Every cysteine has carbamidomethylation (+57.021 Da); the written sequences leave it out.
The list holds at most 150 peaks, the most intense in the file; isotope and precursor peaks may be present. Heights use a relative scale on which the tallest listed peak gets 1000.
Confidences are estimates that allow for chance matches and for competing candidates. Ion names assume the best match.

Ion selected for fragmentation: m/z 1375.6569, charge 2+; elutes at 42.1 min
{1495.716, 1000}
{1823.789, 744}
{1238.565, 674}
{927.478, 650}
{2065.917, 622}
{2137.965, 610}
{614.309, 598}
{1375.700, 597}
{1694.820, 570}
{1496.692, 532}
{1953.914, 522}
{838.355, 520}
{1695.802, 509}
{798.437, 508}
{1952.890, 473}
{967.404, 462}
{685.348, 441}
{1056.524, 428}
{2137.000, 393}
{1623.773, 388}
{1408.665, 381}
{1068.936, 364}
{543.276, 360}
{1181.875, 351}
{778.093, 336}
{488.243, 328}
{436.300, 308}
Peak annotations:
543.276: b5
614.309: b6
685.348: b7
798.437: b8
838.355: y7
927.478: b9
967.404: y8
1056.524: b10
1238.565: y11
1408.665: y13
1495.716: y14
1623.773: y15
1694.820: y16
1952.890: y18
2065.917: y19
2137.000: y20
Call: TAQLEAALEEAQSGLSALESESDWSK
How sure: 0.90
Modified residues: none | Precursor error: +2.3 ppm | Matched intensity: 62% | Backbone bonds with an ion: 12 of 25 | Protein: Uncharacterized protein (MXAN_1142, Q1DD71) | Protein positions: 300-325 | Species: Myxococcus xanthus | Observed mass: 2749.299 Da

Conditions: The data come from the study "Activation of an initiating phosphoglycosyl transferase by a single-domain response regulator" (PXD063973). Species of origin: Myxococcus xanthus DK 1622. Conditions of this sample: strain: DK1622 background; material: cells. enzyme=trypsin. The instrument was Orbitrap Exploris 480, and the fragmentation method was HCD.